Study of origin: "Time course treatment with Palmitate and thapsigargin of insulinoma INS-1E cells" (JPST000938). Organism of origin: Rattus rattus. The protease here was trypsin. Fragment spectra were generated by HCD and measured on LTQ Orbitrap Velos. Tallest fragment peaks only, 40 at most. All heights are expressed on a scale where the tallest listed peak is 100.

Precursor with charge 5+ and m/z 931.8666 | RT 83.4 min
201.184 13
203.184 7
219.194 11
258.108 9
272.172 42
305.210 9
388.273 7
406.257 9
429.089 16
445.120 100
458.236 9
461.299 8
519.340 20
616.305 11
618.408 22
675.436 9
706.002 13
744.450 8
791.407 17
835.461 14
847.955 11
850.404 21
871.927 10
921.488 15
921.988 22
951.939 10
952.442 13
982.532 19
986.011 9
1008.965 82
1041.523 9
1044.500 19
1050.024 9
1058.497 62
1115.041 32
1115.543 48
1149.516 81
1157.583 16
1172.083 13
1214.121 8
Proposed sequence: [iTRAQ8plex]-TLVGC[Carbamidomethyl]FLC[Carbamidomethyl]TDRDC[Carbamidomethyl]NVILGSAQEFLK[iTRAQ8plex]PSDSFSAGEPR
Probability correct: 99%
Modifications: an iTRAQ 8-plex tag on the N-terminus, carbamidomethylation on C5, carbamidomethylation on C8, carbamidomethylation on C13 and an iTRAQ 8-plex tag on K25
Chemical formula: C187[13C]14H320N54[15N]2O64S3
Monoisotopic mass: 4654.3079 Da
Error: -2.4 ppm
Intensity explained: 75%
Backbone bonds with an ion: 22 of 35
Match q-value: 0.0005
Measured neutral mass: 4654.297 Da
Order taken from the database: L7-D12, G18-A20, P26-D28, S29-F30, S31-A32, G33-E34, P35-R36
Peak annotations: 272.172 is y2+ | 458.236 is y4+ | 616.305 is y6+ | 850.404 is y8+ | 1149.516 is y11+ | 791.407 is y12++ | 847.955 is y13++ | 921.488 is y14++ | 986.011 is y15++ | 1050.024 is y16++ | 1157.583 is y19++ | 1214.121 is y20++ | 406.257 is b1+ | 519.340 is b2+ | 618.408 is b3+ | 675.436 is b4+ | 835.461 is b5+ | 982.532 is b6+ | 871.927 is b12++ | 951.939 is b13++ | 1008.965 is b14++ | 1058.497 is b15++ | 1115.041 is b16++ | 1041.523 is y16-NH3++ | 258.108 is internal-QE | 305.210 is intact tag | 921.988 is y14++ iso1 | 952.442 is b13++ iso1 | 1115.543 is b16++ iso1